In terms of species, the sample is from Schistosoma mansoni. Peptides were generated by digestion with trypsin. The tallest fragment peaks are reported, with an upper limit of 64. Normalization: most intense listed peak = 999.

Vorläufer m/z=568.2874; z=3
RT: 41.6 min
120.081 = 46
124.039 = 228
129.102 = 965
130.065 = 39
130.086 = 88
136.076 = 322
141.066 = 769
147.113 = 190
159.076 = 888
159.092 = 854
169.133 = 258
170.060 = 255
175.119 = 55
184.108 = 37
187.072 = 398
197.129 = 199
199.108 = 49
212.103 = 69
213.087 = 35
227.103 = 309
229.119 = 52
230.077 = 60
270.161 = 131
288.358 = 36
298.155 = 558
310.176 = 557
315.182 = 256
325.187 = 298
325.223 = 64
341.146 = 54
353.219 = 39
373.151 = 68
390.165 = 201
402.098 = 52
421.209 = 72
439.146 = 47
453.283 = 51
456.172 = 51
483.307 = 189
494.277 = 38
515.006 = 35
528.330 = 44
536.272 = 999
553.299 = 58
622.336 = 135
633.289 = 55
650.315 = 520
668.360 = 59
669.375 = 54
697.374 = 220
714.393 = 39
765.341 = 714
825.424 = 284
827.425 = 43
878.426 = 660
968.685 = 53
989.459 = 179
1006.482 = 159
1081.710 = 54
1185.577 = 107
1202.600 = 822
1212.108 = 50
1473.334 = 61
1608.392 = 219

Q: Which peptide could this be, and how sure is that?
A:
1) GEWKPVQIDNPEYK: 0.99

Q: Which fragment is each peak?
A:
147.113	y1
310.176	y2
536.272	y4
650.315	y5
765.341	y6
878.426	y7
1006.482	y8
1202.600	y10
187.072	b2
373.151	b3
697.374	b6
825.424	b7
129.102	y1-18
130.086	y1-17
421.209	y3-18
633.289	y5-17
989.459	y8-17
1185.577	y10-17
159.076	a2
669.375	a6
169.133	internal PV-28
184.108	internal NP-28
197.129	internal PV
199.108	internal PE-28
212.103	internal NP
227.103	internal PE
229.119	internal ID
230.077	internal DN
315.182	internal WK
325.187	internal PVQ
325.223	internal KPV
341.146	internal NPE
390.165	internal PEY
453.283	internal KPVQ
456.172	internal DNPE
553.299	internal PVQID
136.076	imm(Y)
159.092	imm(W)

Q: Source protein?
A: Calreticulin (Q06814), residues 285 to 298; the same sequence is also encoded elsewhere (other genes: 1).